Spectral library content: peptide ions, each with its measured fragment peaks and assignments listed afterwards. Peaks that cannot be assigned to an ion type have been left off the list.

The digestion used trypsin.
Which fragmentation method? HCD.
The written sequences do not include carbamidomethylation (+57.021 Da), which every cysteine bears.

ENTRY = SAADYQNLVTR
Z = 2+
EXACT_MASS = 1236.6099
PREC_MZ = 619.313
n          MZ         Height     Ion
1          143.081    4          int. AA
2          159.076    100        b2
3          175.118    29         y1
4          183.113    5          int. VT-H2O
5          187.072    5          int. AD
6          201.123    9          int. VT
7          230.114    21         b3
8          251.103    8          int. DY-CO
9          258.108    4          int. AAD
10         276.167    29         y2
11         279.097    4          int. DY
12         292.130    14         int. YQ
13         345.141    30         b4
14         375.236    35         y3
15         488.321    19         y4
16         508.206    6          b5
17         602.362    85         y5
18         713.396    31         y6-NH3
19         730.421    82         y6
20         893.481    83         y7
21         1008.512   84         y8
22         1079.543   64         y9
Match confidence: 99%